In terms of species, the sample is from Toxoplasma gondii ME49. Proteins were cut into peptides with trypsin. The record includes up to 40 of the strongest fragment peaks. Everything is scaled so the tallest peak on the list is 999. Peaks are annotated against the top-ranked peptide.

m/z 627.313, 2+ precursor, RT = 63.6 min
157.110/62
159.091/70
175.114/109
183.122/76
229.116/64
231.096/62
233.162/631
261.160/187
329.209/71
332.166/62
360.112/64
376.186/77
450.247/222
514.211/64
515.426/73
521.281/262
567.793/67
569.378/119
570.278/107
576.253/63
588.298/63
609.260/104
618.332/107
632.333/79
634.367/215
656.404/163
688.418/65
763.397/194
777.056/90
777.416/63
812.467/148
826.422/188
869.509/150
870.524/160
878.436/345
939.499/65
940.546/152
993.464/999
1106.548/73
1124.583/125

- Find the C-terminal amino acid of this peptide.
  That is arginine (R).

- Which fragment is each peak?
  450.247: y4, 521.281: y5 +A, 634.367: y6 +L, 878.436: y8 +DE, 993.464: y9 +D, 1106.548: y10 +L, 261.160: b2 +FL, 376.186: b3 +D, 157.110: y1-H2O, 233.162: a2, 229.116: LD internal

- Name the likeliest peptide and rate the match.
  * FLDDELAGFAR (99%)

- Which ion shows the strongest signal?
  m/z 993.464 corresponds to y9, i.e. the last 9 residues (DDELAGFAR), charge 1+.

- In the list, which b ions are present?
  b2 and b3.

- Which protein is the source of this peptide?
  Transcription elongation factor SPT6 (SPT6, S8ESH5), residues 1867 to 1877.

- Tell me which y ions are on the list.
  y4, y5, y6, y8, y9 and y10.